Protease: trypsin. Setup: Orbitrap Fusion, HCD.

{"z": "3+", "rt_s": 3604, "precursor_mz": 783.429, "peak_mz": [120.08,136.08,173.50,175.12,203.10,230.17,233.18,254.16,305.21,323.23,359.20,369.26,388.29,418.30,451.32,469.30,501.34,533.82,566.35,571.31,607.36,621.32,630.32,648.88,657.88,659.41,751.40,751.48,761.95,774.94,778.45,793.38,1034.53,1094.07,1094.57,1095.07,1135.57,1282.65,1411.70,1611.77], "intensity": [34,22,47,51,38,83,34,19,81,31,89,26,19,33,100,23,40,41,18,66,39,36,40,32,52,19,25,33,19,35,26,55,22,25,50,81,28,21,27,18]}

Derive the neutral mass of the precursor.
2347.265 Da [(m/z − 1.00728) × 3].

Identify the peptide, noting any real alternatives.
1. [TMTpro]-K[TMTpro]AEEFTLQYGVDRPS (99%)

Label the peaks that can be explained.
359.20 -> y3, 305.21 -> intact tag, 793.38 -> y7, 657.88 -> b6^2+, 533.82 -> b4^2+, 630.32 -> y6, 607.36 -> b5^2+, 203.10 -> y2, 120.08 -> imm(F), 648.88 -> b6-18^2+, 1135.57 -> y10, 1411.70 -> y12, 778.45 -> b8^2+, 369.26 -> b1^2+, 469.30 -> b3^2+, 1034.53 -> y9, 136.08 -> imm(Y), 1282.65 -> y11, 254.16 -> internal RP, 1611.77 -> y14

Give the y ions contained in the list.
y2, y3, y6, y7, y9, y10, y11, y12 and y14.

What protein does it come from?
Ubiquitin/ISG15-conjugating enzyme E2 L6 (Ube2l6, Q4V8J2), residues 139 to 153.

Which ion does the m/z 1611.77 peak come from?
Peak at m/z 1611.77, assigned y14: the last 14 residues (AEEFTLQYGVDRPS), charge 1+.